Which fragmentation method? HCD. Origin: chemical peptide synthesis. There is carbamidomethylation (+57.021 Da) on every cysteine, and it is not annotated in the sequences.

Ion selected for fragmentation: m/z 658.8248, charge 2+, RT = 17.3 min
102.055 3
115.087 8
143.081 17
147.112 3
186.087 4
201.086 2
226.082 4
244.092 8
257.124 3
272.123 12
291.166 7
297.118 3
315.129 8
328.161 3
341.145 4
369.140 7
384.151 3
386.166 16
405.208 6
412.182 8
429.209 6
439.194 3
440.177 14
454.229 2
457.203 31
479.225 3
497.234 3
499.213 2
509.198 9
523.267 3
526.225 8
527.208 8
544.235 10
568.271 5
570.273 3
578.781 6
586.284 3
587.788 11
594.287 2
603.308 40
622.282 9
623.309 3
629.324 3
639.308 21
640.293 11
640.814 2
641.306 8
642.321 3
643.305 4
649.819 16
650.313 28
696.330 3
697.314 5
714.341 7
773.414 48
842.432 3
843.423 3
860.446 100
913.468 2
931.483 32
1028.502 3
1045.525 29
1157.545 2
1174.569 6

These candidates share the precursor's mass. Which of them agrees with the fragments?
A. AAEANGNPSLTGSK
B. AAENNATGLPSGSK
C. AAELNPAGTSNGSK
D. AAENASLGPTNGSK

D - AAENASLGPTNGSK.

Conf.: very strong, 99%
Annotated peaks: {"102.06": "Imm-E", "115.09": "a2", "143.08": "b2", "147.11": "y1", "186.09": "internal-NA", "201.09": "internal-AE", "226.08": "internal-EN-18", "244.09": "internal-EN", "272.12": "b3", "291.17": "y3", "297.12": "internal-AEN-18", "315.13": "internal-AEN", "369.14": "b4-17", "386.17": "b4", "405.21": "y4", "429.21": "a5", "439.19": "b5-18", "440.18": "b5-17", "457.20": "b5", "523.27": "y11^2", "526.23": "b6-18", "527.21": "b6-17", "544.24": "b6", "578.78": "y12-18^2", "586.28": "y6-17", "587.79": "y12^2", "603.31": "y6", "623.31": "y13^2", "639.31": "b7-18", "640.29": "b7-17", "642.32": "y7-18", "643.31": "y7-17", "649.82": "prec-18^2", "650.31": "prec-17^2", "696.33": "b8-18", "697.31": "b8-17", "714.34": "b8", "773.41": "y8", "842.43": "y9-18", "843.42": "y9-17", "860.45": "y9", "913.47": "y10-18", "931.48": "y10", "1028.50": "y11-17", "1045.53": "y11", "1157.55": "y12-17", "1174.57": "y12"}